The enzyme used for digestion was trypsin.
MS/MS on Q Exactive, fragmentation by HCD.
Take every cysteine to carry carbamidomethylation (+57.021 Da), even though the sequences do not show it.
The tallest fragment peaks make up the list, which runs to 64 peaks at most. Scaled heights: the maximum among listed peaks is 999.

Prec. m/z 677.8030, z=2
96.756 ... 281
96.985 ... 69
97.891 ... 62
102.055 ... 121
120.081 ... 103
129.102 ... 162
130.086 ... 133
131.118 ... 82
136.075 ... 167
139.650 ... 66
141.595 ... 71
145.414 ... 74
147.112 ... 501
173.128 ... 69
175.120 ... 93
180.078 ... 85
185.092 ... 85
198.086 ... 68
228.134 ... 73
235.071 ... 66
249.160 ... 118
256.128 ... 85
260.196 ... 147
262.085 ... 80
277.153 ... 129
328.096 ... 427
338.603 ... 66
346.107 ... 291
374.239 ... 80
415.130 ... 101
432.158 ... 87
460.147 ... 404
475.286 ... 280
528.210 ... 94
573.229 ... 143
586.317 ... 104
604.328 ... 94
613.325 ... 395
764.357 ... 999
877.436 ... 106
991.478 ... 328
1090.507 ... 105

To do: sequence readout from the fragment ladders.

A precursor at m/z 677.8030 with charge 2+ means a neutral mass of 1353.591 Da.

In the y series, reading runs from the C-terminus and begins at water plus a proton (19.018):
y1 147.112: +128.094 = K
y2 260.196: +113.084 = L/I
y3 374.239: +114.043 = N
y4 475.286: +101.047 = T
y5 604.328: +129.042 = E
y6 764.357: +160.029 = C(+57.02)
y7 877.436: +113.079 = L/I
y8 991.478: +114.042 = N
Between the last y ion and the whole peptide (MH+): 363.12 = residues left unassigned

Putting the steps together: {363.12}NLCETNLK. This is not a full sequence. Mass does not tell L from I, so L stands for either.

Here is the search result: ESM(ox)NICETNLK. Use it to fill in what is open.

ESM(ox) accounts for the 363.12 gap (calc. 363.110).
The peptide's calculated mass is 1353.590 Da.

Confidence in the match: 0.99
Peak labels: 102.06 = a1, 129.10 = y1-H2O, 130.09 = y1-NH3, 147.11 = y1, 228.13 = int. NI, 260.20 = y2, 262.09 = int. M(ox)N, 346.11 = b3-H2O, 374.24 = y3, 460.15 = b4-H2O, 475.29 = y4, 573.23 = b5-H2O, 586.32 = y5-H2O, 604.33 = y5, 764.36 = y6, 877.44 = y7, 991.48 = y8